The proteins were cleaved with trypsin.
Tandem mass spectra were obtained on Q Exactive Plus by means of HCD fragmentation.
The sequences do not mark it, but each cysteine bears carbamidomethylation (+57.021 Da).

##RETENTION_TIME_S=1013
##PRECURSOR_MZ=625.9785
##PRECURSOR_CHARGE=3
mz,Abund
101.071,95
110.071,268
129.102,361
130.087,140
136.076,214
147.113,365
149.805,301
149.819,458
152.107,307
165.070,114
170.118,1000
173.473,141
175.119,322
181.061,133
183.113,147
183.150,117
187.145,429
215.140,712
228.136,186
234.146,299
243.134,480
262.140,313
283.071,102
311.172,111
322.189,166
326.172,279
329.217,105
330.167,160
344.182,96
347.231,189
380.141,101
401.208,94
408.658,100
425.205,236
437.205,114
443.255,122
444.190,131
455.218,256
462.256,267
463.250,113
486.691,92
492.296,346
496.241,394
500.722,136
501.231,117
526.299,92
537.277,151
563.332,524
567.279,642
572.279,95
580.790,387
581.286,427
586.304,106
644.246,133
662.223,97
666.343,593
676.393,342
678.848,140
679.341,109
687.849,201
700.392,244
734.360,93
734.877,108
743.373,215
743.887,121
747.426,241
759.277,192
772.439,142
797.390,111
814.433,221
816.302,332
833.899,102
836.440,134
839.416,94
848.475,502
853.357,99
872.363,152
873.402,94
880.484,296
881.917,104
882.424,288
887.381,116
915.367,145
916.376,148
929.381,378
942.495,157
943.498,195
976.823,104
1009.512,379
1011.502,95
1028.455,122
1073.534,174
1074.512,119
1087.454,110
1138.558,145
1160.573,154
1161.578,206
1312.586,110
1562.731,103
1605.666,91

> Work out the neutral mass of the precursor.
Evaluating 3 × (m/z − 1.00728) gives 1874.914 Da.

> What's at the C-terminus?
Residue: lysine (K).

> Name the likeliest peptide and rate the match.
1) LPCRDDDGVTAK[hydroxyisobutyryl]DLSK, probability 90%

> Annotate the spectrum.
y1-H2O 129.102, y1-NH3 130.087, y1 147.113, a2 183.150, y2 234.146, y3-H2O 329.217, y3 347.231, y4 462.256, y5 676.393, y6 747.426, y7 848.475, b7 872.363, y15-NH3++ 873.402, y15++ 881.917, b8 929.381, b9 1028.455

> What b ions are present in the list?
b7, b8 and b9.

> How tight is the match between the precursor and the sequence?
Compared with the calculated m/z (625.9754), the error amounts to +4.9 ppm.

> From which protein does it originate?
ARF GTPase-activating protein GIT1 (Git1, Q68FF6), residues 120 to 135.